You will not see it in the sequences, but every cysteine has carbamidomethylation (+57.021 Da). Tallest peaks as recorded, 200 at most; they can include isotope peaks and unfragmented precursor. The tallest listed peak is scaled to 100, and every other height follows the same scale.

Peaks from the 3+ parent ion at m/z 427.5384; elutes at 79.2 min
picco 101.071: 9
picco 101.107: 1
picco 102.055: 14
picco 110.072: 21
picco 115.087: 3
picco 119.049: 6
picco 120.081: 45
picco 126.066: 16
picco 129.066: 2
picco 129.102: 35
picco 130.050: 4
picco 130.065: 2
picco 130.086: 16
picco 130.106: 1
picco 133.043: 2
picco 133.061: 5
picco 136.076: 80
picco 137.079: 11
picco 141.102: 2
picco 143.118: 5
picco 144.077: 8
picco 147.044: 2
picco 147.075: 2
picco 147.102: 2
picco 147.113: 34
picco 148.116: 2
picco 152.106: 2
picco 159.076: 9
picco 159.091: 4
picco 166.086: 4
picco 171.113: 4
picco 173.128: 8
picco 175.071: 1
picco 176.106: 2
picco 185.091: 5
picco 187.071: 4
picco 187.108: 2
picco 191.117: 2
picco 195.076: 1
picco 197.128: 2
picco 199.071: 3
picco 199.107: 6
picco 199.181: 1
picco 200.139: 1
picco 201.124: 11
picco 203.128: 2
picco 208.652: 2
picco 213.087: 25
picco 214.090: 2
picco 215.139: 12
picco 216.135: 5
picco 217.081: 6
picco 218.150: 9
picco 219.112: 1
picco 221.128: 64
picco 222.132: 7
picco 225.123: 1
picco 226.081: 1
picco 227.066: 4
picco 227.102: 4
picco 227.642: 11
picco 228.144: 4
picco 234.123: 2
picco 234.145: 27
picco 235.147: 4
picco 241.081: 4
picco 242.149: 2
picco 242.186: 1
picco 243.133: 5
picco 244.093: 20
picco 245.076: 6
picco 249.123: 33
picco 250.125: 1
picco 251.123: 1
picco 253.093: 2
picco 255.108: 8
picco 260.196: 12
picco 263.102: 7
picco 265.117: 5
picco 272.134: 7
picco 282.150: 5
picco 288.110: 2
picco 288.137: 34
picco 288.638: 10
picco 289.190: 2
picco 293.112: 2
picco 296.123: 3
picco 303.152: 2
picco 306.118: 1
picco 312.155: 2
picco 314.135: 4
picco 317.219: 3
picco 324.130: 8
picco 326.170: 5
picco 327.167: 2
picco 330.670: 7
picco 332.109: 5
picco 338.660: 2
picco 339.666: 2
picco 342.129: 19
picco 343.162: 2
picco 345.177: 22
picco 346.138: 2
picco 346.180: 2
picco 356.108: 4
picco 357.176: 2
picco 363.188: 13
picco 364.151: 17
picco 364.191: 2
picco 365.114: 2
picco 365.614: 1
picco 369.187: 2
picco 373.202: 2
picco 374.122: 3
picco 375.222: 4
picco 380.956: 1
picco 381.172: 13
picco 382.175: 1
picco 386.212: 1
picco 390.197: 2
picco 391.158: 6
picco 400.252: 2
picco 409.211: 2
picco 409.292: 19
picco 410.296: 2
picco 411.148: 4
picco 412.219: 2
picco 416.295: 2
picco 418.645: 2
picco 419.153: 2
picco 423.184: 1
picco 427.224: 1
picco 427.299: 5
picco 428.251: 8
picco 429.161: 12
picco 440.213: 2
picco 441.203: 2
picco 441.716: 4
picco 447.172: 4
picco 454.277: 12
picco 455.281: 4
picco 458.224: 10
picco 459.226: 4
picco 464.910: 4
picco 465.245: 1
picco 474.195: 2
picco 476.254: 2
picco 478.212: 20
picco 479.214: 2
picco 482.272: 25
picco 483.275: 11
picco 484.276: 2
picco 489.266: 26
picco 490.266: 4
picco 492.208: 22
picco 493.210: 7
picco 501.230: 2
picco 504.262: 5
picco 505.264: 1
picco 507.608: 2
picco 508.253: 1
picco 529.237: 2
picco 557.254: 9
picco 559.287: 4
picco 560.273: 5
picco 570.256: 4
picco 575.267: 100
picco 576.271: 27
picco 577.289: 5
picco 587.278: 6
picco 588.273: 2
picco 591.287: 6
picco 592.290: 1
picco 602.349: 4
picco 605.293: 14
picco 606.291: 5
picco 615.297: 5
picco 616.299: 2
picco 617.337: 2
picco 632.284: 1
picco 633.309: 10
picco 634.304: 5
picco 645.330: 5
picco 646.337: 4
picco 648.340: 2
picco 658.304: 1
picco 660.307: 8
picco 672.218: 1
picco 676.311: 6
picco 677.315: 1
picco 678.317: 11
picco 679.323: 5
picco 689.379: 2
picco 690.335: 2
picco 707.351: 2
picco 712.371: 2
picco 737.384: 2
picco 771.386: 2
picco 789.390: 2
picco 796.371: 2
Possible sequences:
1. TFDQLTPDESK 99%
Formula: C55H85N13O22
Error: +0.1 ppm
Matched intensity: 55%
From protein: Reticulocalbin-1 (RCN1, Q15293)
Organism: Homo sapiens
Measured neutral mass: 1279.593 Da
Peak labels: immonium Q 101.071; immonium K 101.107; immonium E 102.055; immonium F 120.081; y1-H2O 129.102; y1-NH3 130.086; y1 147.113; y1 13C 148.116; int. TP-CO 171.113; int. PD-CO 185.091; int. LT-H2O 197.128; int. ES-H2O 199.071; int. TP 199.107; int. PD 213.087; int. PD 13C 214.090; int. LT 215.139; y2-H2O 216.135; int. ES 217.081; a2 221.128; a2 13C 222.132; int. DE-H2O 227.066; y2 234.145; y2 13C 235.147; int. QL 242.149; int. DQ 244.093; int. DE 245.076; b2 249.123; b2 13C 250.125; int. FD 263.102; y5++ 288.137; y5++ 13C 288.638; int. TPD-H2O 296.123; int. TPD 314.135; int. DES 332.109; y6++ 338.660; int. PDE 342.129; y3-H2O 345.177; b3-H2O 346.138; y3-H2O 13C 346.180; int. DQL 357.176; y3 363.188; b3 364.151; y3 13C 364.191; int. FDQ 391.158; int. PDES 429.161; int. DQLT 458.224; int. DQLT 13C 459.226; b4-H2O 474.195; y4 478.212; y4 13C 479.214; b4 492.208; b4 13C 493.210; y5-H2O 557.254; y5 575.267; y5 13C 576.271; b5-H2O 587.278; b5 605.293; b5 13C 606.291; y6-H2O 658.304; y6 676.311; y6 13C 677.315; y7-H2O 771.386
Likely interfering peptide: DRPIYEEDLK, 3+, precursor 426.55. Ions: y2 260.196; b2 272.134; b3 369.187; y3 375.222; b4 482.272; y5 633.309; y6 796.371

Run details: Sample species: Homo sapiens. The sample: material: colorectal tissue, microdissected cells (FFPE); clinical group: adenoma. The digesting enzyme was trypsin. Fragmentation was carried out by HCD.